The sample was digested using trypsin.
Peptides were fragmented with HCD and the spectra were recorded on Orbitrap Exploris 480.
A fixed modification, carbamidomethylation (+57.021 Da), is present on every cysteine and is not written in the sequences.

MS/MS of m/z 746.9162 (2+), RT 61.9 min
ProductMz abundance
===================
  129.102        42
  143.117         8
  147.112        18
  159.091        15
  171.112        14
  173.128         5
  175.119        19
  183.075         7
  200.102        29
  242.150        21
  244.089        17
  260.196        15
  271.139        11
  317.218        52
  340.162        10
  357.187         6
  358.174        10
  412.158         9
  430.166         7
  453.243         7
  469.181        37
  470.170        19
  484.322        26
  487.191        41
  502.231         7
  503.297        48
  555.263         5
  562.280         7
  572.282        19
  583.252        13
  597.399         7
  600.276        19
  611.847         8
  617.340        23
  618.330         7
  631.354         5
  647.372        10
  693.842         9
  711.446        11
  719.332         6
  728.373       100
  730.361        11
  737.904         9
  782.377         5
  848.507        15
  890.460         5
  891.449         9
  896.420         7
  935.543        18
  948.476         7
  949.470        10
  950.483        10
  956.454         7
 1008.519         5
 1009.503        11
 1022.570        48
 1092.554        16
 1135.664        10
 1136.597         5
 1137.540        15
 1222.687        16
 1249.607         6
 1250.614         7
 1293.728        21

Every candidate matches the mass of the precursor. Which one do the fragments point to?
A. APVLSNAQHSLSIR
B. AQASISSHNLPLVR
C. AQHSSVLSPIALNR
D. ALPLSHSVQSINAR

AQASISSHNLPLVR, choice B. Matched b and y ions: 1 for A, 17 for B, 4 for C and 1 for D.

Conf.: 99%
Annotation: 175.119 y1 | 183.075 b2-NH3 | 200.102 b2 | 271.139 b3 | 340.162 b4-H2O | 358.174 b4 | 453.243 b5-H2O | 484.322 y4 | 611.847 y11++ | 647.372 y12++ | 711.446 y6 | 737.904 parent-H2O++ | 782.377 b8 | 848.507 y7 | 896.420 b9 | 935.543 y8 | 1009.503 b10 | 1022.570 y9 | 1135.664 y10 | 1222.687 y11 | 1293.728 y12